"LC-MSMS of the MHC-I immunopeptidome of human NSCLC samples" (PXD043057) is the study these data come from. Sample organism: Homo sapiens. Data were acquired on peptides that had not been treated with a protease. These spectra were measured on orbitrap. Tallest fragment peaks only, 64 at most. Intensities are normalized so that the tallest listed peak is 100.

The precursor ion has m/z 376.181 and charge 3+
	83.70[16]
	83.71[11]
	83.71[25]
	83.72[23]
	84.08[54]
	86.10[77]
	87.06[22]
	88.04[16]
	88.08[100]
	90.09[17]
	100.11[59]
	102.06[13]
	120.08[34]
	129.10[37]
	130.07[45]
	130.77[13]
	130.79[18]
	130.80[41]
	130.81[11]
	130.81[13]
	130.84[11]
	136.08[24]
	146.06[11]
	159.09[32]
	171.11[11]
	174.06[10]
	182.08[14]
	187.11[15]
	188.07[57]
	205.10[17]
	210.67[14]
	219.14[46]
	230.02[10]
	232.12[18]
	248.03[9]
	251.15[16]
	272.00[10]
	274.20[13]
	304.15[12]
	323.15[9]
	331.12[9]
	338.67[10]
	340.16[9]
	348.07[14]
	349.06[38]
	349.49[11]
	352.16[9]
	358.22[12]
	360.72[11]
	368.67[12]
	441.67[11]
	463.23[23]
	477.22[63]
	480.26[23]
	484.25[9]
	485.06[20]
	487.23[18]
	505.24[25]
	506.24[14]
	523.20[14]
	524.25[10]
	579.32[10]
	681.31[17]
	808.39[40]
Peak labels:
ion	m/z
imm(K-17)	84.08
imm(N)	87.06
imm(D)	88.04
imm(W)	159.09
y1	205.10
b4-17^2	232.12
b6-17^2	338.67
y7-17^2	441.67
b4-17	463.23
b4	480.26
b5	579.32
b7	808.39
Putative peptide: KVHDVNDNW (90%)
Modified residues: none | Elemental formula: C49H71N15O16 | Theoretical neutral mass: 1125.5203 Da | Intensity explained: 19% | Bonds covered: 4 of 8 | Organism: Homo sapiens | Stretches of unproven order: K1-D4, N6-D7